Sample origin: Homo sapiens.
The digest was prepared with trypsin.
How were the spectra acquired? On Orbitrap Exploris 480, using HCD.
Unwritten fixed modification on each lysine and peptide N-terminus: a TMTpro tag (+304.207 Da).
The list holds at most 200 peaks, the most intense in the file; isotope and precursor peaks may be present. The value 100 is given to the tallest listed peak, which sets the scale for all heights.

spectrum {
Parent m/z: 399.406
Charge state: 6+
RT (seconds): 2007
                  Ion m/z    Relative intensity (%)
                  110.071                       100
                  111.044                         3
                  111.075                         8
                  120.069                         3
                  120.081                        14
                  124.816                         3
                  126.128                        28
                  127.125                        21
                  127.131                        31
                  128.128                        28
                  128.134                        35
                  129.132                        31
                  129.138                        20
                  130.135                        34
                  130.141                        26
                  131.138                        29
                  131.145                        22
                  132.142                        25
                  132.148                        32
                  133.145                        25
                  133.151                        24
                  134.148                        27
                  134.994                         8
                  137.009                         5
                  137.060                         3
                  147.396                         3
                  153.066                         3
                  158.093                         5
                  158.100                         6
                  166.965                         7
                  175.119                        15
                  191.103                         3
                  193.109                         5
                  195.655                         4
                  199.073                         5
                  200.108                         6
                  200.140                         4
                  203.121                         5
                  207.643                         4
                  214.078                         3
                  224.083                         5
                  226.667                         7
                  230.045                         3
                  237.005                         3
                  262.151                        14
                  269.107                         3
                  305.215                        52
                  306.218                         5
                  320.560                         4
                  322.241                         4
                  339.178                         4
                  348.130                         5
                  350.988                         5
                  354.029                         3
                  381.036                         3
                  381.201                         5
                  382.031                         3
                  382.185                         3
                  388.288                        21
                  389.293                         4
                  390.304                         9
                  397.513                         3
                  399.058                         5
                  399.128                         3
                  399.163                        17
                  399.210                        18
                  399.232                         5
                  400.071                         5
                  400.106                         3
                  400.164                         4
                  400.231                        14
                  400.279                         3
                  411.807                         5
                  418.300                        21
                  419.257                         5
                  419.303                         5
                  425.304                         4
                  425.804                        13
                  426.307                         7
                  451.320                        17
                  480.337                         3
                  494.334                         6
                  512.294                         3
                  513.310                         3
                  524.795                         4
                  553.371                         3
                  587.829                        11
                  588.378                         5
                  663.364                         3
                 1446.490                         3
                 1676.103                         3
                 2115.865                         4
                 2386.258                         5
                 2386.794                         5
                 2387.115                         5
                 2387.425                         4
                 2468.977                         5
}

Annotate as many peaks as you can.
y1 +R: 175.119
y2 +S: 262.151
y3 2+ +H: 200.108
y4 +I: 512.294
y7 2+ +DDK: 587.829
b1 +L: 418.300
b2 2+ +K: 425.804
b3 2+ +H: 494.334
y1-NH3: 158.093
y3-H2O: 381.201
y3-NH3: 382.185
y3-H2O 2+: 191.103
a1: 390.304
int HM: 269.107
int DDK: 663.364
imm H: 110.071
whole tag: 305.215
reporter ion: 126.128
reporter ion: 127.125
reporter ion: 127.131
reporter ion: 128.128
reporter ion: 128.134
reporter ion: 129.132
reporter ion: 129.138
reporter ion: 130.135
reporter ion: 130.141
reporter ion: 131.138
reporter ion: 131.145
reporter ion: 132.142
reporter ion: 132.148
reporter ion: 133.145
reporter ion: 133.151
reporter ion: 134.148
imm H isotope: 111.075
whole tag isotope: 306.218
b1 isotope: 419.303
b2 2+ isotope: 426.307

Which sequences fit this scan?
LKHMVDDKIHSR
Reliability: firm
Competing matches: none found

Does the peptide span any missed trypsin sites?
The peptide has 2, after K2 and K8.

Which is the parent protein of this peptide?
DNA-directed RNA polymerase II subunit RPB2 (POLR2B, P30876), residues 1051 to 1062.

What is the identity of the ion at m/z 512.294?
The ion y4 accounts for m/z 512.294: the last 4 residues (IHSR), charge 1+.

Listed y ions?
y1, y2, y3, y4 and y7.